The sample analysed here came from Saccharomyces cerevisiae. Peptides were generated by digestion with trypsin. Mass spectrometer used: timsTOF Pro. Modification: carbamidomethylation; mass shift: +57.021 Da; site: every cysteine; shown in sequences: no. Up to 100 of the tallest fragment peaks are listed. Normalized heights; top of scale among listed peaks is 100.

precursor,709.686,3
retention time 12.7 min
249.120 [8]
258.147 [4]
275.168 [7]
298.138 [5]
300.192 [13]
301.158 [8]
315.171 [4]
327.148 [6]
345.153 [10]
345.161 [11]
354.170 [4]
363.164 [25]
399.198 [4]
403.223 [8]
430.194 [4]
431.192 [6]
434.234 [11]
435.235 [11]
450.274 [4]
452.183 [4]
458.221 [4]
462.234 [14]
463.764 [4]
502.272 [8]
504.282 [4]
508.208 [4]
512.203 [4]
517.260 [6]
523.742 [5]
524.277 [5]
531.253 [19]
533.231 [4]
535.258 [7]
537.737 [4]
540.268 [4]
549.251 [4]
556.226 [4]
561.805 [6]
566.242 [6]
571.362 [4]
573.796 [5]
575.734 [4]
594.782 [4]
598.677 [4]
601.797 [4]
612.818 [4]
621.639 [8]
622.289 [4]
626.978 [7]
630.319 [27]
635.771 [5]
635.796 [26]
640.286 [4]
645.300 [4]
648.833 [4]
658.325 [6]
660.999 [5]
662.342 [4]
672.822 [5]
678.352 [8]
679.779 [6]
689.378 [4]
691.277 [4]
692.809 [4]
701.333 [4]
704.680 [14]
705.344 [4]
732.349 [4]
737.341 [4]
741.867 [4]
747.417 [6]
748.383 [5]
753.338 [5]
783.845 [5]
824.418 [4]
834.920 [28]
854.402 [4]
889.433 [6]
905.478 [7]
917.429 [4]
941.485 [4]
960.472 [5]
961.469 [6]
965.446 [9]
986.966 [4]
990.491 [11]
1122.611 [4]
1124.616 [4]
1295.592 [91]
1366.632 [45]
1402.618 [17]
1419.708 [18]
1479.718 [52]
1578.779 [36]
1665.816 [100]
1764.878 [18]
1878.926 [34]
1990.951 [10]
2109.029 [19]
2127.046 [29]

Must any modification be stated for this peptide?
Modifications to report: none.

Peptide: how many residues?
Number of residues: 19.

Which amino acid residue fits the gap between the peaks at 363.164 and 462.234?
The peaks are 99.070 apart, matching valine (V) with residue mass 99.068.

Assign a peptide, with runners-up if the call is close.
FTNVSVIAPESQGQHEQQK 99%

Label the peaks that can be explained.
| m/z | ion |
|---|---|
| 249.120 | b2 |
| 258.147 | y2-NH3 |
| 275.168 | y2 |
| 298.138 | internal APE |
| 300.192 | internal SVI |
| 345.153 | b3-H2O |
| 363.164 | b3 |
| 399.198 | y6++ |
| 403.223 | y3 |
| 462.234 | b4 |
| 531.253 | b5-H2O |
| 535.258 | y9++ |
| 626.978 | y17+++ |
| 630.319 | b6-H2O |
| 854.402 | y7 |
| 965.446 | y8-NH3 |
| 990.491 | y18++ |
| 1295.592 | y11 |
| 1366.632 | y12 |
| 1479.718 | y13 |
| 1578.779 | y14 |
| 1665.816 | y15 |
| 1764.878 | y16 |
| 1878.926 | y17 |
| 2127.046 | prec |